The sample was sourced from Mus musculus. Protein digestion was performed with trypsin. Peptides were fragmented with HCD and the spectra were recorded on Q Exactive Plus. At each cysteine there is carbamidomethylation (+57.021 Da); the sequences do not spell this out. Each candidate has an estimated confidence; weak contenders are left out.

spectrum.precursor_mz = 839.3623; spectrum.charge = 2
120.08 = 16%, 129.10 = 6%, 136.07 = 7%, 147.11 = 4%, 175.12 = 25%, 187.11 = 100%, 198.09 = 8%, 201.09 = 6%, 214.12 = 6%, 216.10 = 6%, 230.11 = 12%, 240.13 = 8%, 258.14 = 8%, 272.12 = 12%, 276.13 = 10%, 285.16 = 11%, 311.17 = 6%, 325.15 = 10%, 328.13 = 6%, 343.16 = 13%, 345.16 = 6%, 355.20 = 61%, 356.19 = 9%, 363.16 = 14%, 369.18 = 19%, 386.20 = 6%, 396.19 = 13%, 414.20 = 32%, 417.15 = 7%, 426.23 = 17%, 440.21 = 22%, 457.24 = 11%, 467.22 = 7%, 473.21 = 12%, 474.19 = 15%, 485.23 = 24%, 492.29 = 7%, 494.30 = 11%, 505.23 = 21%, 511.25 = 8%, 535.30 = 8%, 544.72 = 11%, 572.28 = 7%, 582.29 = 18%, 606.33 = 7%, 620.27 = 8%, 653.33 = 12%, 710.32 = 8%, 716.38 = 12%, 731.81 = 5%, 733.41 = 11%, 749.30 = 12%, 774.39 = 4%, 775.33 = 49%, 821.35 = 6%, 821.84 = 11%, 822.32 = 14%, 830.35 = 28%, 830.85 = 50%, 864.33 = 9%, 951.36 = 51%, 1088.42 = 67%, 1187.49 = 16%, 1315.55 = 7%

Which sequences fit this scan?
QSFQVHSDEDNSER, 0.99

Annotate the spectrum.
imm. F 120.08
y1 175.12
b2-H2O 198.09
b2 216.10
internal FQ 276.13
b3-H2O 345.16
b3 363.16
b4-H2O 473.21
b4-NH3 474.19
y4 505.23
y9++ 544.72
b5-H2O 572.28
b6-NH3 710.32
y12++ 731.81
y6 749.30
y13++ 775.33
precursor-H2O++ 830.35
precursor-NH3++ 830.85
y7 864.33
y8 951.36
y9 1088.42
y10 1187.49
y11 1315.55

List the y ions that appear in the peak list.
y1, y4, y6, y7, y8, y9, y10, y11, y12 and y13.

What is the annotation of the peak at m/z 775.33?
m/z 775.33 represents y13++, namely the last 13 residues (SFQVHSDEDNSER), charge 2+.

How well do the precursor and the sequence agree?
The error is +4.4 ppm relative to the theoretical m/z of 839.3586.